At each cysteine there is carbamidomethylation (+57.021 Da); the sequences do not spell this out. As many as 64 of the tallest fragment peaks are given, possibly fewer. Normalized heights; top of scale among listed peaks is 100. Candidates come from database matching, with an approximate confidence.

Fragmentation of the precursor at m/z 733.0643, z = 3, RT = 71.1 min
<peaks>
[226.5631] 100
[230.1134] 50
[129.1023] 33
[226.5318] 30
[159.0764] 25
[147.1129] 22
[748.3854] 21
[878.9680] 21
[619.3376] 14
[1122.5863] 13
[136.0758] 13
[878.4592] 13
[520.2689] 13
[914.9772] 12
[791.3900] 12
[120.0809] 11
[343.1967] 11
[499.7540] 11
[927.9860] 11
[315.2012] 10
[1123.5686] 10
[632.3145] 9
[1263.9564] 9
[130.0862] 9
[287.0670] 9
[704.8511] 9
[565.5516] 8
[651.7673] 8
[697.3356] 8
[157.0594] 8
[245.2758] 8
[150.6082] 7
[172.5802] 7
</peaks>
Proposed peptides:
1) TGAIVGVSYVKGDEEVVVFTK, probability 90%
Modified residues: none; Formula: C100H161N23O32; Theoretical neutral mass: 2196.1678 Da; Precursor error: +1.5 ppm; Neutral mass: 2196.171 Da; Order taken from the database: T1-G2, G6-T20
Ions assigned:
  120.0809 Imm-F
  129.1023 y1-H2O
  130.0862 y1-NH3
  136.0758 Imm-Y
  147.1129 y1
  159.0764 b2
  230.1134 b3
  315.2012 a4
  343.1967 b4
  748.3854 y13-NH3 2+
  878.4592 y16 2+
  878.9680 y16 2+ isotope
  927.9860 y17 2+

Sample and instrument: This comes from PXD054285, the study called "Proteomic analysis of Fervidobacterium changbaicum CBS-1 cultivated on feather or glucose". The sample was obtained from Fervidobacterium changbaicum. Proteins were proteolysed with trypsin. Mass spectrometer used: Orbitrap Exploris 480.